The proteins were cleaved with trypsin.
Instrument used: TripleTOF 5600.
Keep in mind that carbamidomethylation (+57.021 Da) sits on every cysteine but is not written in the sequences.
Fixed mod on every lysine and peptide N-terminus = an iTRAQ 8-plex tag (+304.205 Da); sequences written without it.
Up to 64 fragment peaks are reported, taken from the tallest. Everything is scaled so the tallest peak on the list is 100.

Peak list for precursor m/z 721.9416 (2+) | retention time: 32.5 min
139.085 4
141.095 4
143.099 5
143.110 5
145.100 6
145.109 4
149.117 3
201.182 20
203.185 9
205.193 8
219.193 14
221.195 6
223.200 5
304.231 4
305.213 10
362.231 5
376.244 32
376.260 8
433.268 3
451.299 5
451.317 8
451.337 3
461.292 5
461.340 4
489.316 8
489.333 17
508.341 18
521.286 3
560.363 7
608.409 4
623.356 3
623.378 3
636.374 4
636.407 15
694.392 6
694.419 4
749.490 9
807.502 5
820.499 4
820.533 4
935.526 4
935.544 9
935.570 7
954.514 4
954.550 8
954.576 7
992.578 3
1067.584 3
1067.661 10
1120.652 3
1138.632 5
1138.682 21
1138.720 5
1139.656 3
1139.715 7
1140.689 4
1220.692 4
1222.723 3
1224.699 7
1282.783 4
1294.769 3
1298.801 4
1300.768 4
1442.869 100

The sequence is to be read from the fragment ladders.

In neutral form, the 2+ precursor at m/z 721.9416 has a mass of 1441.869 Da.

y ladder (C-terminus first), start = water + proton (19.018):
y1 451.317: +432.299 = K(+304.21)
y2 508.341: +57.024 = G
y3 623.356: +115.015 = D
y4 694.392: +71.036 = A
y6 954.550: +260.158 = maybe F + L/I; order not shown
Gap between the last y ion and the whole peptide (MH+): 488.33 = maybe A + L/I, after taking off the terminal +304.21; order not shown

Reading from the N-terminal end, the b series starts at a proton (1.007):
b1 376.244: +375.237 = A with the terminal +304.21
b2 489.333: +113.089 = L/I
b3 636.407: +147.074 = F
b4 749.490: +113.083 = L/I
b5 820.533: +71.043 = A
b6 935.544: +115.011 = D
b7 992.578: +57.034 = G
From the final b ion to the whole peptide (MH+ minus water): 432.29 = K(+304.21)

AIFLADGK, calculated mass 1441.875 Da, is the peptide that was matched. Caveat: nothing in these steps tells L from I.

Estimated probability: 99%
What each peak is: 451.317 -> y1; 508.341 -> y2; 623.356 -> y3; 694.392 -> y4; 807.502 -> y5; 954.550 -> y6; 1067.661 -> y7; 376.244 -> b1; 489.333 -> b2; 636.407 -> b3; 749.490 -> b4; 820.533 -> b5; 935.544 -> b6; 992.578 -> b7; 461.340 -> a2; 608.409 -> a3; 305.213 -> cleaved tag